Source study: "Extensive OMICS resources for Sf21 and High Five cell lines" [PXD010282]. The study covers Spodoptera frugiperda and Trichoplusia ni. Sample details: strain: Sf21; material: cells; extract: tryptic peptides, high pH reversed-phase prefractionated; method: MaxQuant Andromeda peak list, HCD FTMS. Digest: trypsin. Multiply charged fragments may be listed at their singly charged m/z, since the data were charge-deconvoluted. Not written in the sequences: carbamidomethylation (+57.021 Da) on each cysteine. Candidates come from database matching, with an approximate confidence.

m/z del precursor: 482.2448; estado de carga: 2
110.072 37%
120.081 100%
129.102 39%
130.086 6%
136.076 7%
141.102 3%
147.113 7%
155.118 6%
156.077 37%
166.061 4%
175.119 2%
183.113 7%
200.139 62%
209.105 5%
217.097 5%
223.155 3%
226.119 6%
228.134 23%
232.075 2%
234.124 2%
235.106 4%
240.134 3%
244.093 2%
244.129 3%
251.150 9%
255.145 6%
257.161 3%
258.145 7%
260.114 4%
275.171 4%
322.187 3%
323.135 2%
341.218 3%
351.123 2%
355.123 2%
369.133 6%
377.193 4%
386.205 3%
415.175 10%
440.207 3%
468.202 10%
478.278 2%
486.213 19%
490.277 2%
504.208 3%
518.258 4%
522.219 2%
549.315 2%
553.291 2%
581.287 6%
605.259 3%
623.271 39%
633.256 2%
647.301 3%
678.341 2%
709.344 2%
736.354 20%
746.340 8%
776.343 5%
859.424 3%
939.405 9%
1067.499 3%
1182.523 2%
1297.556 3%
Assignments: y1 +H (156.077); y2 +V (255.145); y3 +C (415.175); y4 +A (486.213); y5 +H (623.271); y6 +I (736.354); b2 +NI (228.134); b3 +I (341.218); b4 +H (478.278); b5 +A (549.315); b6 +C (709.344); y4-H2O (468.202); a2 (200.139); IH-CO internal (223.155); AC internal (232.075); IH internal (251.150); IHA internal (322.187); HAC internal (369.133); immonium H (110.072)
Peptide: NIIHACVH (prob. 50%) / NILHACVH (prob. 50%)
Leucine and isoleucine cannot be told apart here.
Measured neutral mass: 962.475 Da